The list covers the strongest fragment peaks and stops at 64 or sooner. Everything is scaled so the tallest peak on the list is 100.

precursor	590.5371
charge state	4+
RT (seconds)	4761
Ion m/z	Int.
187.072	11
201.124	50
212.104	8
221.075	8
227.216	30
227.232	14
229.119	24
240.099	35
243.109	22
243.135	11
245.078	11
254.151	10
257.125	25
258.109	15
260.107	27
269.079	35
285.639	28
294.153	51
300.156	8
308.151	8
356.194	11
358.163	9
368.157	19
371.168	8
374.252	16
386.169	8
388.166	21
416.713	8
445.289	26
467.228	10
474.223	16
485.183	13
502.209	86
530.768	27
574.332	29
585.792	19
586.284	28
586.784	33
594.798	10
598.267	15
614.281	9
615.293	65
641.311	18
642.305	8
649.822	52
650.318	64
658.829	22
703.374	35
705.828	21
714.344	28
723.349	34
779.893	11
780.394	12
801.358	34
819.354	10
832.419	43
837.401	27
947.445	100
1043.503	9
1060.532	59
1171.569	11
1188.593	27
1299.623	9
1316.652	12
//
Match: unknown

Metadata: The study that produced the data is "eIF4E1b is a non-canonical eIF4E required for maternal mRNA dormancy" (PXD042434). The sample under study is from Danio rerio. The proteins were cleaved with trypsin. Peptides were fragmented with HCD.